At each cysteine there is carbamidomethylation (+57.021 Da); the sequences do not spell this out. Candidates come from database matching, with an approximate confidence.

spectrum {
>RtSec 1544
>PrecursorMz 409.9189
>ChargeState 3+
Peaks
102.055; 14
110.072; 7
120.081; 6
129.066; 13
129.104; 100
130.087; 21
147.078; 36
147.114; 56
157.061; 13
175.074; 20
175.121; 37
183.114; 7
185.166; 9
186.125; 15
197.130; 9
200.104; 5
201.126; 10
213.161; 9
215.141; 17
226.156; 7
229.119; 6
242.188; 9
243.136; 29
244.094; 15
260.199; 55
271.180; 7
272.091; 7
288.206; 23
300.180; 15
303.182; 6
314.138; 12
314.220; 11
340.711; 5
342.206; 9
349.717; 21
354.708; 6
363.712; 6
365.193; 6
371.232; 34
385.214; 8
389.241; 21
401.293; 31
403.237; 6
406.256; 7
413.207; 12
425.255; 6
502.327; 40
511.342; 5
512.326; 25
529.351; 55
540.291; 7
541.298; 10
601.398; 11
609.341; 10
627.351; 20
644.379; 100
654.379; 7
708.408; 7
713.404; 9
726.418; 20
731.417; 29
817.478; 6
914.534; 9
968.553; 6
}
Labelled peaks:
y1: 147.114
y2: 260.199
y3: 389.241
y4: 502.327
y5: 601.398
y7: 817.478
y8: 914.534
b2: 186.125
b3: 314.220
b6: 627.351
b7: 726.418
b7^2: 363.712
b9: 968.553
y1-H2O: 129.104
y1-NH3: 130.087
y2-H2O: 242.188
y3-H2O: 371.232
y6-NH3: 713.404
b6-H2O: 609.341
b7-H2O: 708.408
b7-H2O^2: 354.708
internal PSE: 314.138
internal EVI: 342.206
internal PSEV: 413.207
imm(E): 102.055
Ranked matches:
1. GKKPSEVIEIK (confidence 99%)
Modifications: none
Monoisotopic mass: 1226.7234 Da
Precursor error: +9.3 ppm
Bonds covered: 8 of 10
Precursor neutral mass: 1226.735 Da
Residues the ladder does not order: G1-K2, S5-E6

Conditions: Peptides were produced with trypsin as the protease. For these measurements the instrument was Orbitrap Fusion Lumos and fragmentation was done by HCD.